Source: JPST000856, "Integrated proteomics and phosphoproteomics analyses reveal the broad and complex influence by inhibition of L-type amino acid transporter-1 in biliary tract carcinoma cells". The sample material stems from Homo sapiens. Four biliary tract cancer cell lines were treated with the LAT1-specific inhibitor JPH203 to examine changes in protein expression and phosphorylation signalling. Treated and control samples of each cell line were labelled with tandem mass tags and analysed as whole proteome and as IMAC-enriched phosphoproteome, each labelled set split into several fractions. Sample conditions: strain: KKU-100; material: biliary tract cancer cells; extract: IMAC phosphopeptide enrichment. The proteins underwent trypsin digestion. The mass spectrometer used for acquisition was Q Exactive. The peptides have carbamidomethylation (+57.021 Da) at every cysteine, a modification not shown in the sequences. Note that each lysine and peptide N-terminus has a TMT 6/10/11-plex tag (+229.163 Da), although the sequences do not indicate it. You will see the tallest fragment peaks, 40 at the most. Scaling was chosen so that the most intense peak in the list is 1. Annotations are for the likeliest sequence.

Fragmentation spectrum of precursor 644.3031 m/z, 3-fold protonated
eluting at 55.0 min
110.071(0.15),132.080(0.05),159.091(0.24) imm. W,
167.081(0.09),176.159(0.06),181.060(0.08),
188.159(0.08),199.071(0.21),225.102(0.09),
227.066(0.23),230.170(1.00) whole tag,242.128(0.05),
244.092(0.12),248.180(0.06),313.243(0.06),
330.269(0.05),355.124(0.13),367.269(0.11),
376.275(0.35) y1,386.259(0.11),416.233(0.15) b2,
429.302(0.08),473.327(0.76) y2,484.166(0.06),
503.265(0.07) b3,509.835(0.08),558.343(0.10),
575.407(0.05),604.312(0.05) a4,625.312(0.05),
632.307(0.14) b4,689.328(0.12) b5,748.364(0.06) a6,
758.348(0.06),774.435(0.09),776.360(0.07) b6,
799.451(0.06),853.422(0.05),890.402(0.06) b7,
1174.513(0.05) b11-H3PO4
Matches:
  ADSEGSNSGGT(+79.97)WPK 0.65
  ADSEGSNS(+79.97)GGTWPK 0.35
The doubt is over which residue is modified.
From protein: Disks large homolog 5 (DLG5, Q8TDM6); Location: 936-949; Taxon: Homo sapiens